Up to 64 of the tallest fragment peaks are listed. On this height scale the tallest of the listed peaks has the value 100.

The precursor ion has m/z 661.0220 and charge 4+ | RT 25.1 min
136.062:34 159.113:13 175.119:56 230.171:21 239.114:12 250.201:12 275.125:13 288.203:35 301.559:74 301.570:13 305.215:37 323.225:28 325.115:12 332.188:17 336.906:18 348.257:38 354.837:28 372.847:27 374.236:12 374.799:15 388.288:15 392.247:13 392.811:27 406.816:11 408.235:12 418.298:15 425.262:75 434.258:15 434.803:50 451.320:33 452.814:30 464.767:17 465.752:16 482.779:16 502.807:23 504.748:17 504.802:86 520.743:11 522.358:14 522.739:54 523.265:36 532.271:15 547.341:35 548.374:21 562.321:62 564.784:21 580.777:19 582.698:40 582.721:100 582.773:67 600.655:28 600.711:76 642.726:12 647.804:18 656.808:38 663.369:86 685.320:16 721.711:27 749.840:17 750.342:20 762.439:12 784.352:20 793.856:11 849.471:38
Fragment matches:
175.119  y1 +R
288.203  y2 +I
425.262  y3 +H
562.321  y4 +H
663.369  y5 +T
332.188  y5^2
762.439  y6 +V
849.471  y7 +S
408.235  y3-NH3
465.752  b5-H3PO4^2
523.265  b6-H3PO4^2
305.215  intact tag
Proposed peptide: [TMTpro]-REEQT[Phospho]DT[Phospho]S[Phospho]DGESVTHHIR 0.80; alternatively [TMTpro]-REEQT[Phospho]DTS[Phospho]DGES[Phospho]VTHHIR 0.10
Protein: Guanine nucleotide-binding protein-like 1 (Gnl1, P36916)
Location: 44-61
Protein's organism: Mus musculus

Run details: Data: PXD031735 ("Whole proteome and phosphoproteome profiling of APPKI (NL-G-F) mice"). Organism: Mus musculus. Sample conditions: material: brain. Cleaved with trypsin. The measurements used Q Exactive HF as the mass spectrometer and HCD for fragmentation.